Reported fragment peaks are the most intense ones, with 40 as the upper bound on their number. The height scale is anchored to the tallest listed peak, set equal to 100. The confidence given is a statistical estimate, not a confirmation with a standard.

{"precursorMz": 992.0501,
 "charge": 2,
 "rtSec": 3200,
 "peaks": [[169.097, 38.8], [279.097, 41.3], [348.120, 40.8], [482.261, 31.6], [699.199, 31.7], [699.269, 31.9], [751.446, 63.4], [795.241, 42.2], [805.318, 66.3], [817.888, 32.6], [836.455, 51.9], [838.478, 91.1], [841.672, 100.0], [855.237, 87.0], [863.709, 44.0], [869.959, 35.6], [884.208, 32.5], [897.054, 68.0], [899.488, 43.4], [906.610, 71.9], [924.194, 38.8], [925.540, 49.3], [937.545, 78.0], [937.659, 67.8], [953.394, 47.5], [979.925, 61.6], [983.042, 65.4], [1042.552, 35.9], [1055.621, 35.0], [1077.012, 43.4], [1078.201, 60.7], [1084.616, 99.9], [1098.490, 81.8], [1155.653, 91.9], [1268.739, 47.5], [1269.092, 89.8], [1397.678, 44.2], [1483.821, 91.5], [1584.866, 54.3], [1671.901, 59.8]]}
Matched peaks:
y7 751.446
y8 +S 838.478
y9 +V 937.545
y10 +F 1084.616
y11 +A 1155.653
y12 +L 1268.739
y15 +GGT 1483.821
y16 +T 1584.866
y17 +S 1671.901
y17++ 836.455
b10 899.488
b5-H2O 482.261
prec-H2O++ 983.042
Match: TPLSTGGTLAFVSPSLAVHK
Chance of being right: 90%
Elemental formula: C90H147N23O27
Mass error: +1.0 ppm
Intensity explained: 38%
Cleavages seen: 9 of 19
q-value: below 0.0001
From protein: Transcriptional repressor p66-alpha (GATAD2A, Q86YP4)
Observed mass: 1982.086 Da

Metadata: The analysed material came from Homo sapiens. Sample conditions: strain: JVM2; material: nuclear protein extract; genotype: BioID2 only (control); treatment: doxycycline 0.1 ug/mL and biotin 50 uM; time: 24 h; extract: streptavidin pull-down of biotinylated proteins. Digestion enzyme: trypsin. Note that the data were acquired on Orbitrap Fusion Lumos with HCD fragmentation.